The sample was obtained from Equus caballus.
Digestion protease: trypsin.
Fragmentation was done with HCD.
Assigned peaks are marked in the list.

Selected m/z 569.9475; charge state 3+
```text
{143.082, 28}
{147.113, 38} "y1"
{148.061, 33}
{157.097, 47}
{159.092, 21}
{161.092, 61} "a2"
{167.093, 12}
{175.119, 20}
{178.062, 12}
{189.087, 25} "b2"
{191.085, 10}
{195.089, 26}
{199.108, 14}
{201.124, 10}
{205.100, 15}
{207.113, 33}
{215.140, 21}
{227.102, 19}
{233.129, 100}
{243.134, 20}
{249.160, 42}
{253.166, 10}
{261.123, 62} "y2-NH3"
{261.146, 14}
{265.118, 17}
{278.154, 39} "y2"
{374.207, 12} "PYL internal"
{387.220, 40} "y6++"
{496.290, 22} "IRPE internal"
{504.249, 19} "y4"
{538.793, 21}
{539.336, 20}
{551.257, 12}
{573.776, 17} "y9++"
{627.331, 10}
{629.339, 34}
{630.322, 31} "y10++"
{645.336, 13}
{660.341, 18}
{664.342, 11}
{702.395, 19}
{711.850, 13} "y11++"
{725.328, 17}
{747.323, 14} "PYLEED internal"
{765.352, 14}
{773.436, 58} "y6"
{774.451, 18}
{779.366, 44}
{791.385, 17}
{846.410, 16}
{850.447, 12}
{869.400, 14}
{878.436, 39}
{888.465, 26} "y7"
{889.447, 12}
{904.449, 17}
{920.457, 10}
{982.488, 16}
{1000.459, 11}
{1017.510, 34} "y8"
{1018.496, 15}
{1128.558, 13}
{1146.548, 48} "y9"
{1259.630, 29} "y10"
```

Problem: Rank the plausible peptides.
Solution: TSPYLEEDIRPEMK, probability 0.99

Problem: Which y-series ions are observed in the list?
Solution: y1, y2, y4, y6, y7, y8, y9, y10 and y11.

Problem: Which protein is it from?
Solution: Stearoyl-CoA desaturase (SCD, F7DN83), residues 38 to 51.

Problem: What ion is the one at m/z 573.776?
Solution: What appears at m/z 573.776 is y9++, namely the last 9 residues (EEDIRPEMK), charge 2+.

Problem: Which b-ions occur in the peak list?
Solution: b2.